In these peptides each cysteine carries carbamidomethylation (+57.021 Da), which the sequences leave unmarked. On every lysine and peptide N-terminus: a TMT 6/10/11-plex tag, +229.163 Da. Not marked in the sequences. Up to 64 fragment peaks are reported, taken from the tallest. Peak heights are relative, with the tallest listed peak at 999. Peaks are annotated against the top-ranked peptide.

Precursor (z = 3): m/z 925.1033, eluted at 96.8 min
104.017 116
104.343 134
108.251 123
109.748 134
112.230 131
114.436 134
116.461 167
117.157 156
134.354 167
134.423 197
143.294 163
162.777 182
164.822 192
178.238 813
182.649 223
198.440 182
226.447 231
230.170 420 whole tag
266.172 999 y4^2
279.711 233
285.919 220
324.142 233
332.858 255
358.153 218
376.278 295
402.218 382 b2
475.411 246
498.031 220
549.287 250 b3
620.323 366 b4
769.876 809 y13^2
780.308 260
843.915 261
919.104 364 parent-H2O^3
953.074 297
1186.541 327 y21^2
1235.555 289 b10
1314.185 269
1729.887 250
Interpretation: GDFATGNNNDNTFSQVSEDLRSR - uncertain, 60%
Observed mass: 2772.288 Da

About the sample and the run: Source organism: Felis catus. Recorded for this sample: material: kidney medulla. Enzymatic digestion was performed using trypsin. What were the spectra measured on? Orbitrap Fusion Lumos.